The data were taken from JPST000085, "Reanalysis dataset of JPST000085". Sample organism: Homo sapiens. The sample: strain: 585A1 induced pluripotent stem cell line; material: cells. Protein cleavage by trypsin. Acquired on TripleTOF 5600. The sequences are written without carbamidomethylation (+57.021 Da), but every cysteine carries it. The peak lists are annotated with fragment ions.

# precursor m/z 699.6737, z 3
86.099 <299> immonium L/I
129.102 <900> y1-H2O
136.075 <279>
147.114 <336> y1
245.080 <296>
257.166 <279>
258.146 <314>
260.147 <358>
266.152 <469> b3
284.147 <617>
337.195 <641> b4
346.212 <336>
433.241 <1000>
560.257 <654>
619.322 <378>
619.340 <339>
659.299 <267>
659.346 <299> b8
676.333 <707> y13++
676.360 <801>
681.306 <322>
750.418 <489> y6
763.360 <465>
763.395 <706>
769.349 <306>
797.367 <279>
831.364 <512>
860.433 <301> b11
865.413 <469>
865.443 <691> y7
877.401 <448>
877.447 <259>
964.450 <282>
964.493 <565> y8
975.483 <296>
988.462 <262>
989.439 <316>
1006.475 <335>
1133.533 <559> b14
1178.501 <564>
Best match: APPAPGPASGGSGEVDELFDVK - fairly confident
Elemental formula: C92H141N23O33
Source protein: Coatomer subunit epsilon (COPE, O14579)
Protein positions: 2-23
Organism: Homo sapiens
Order not fixed by the main ion series: A1-P3, P5-A8, S12-E14, E17-V21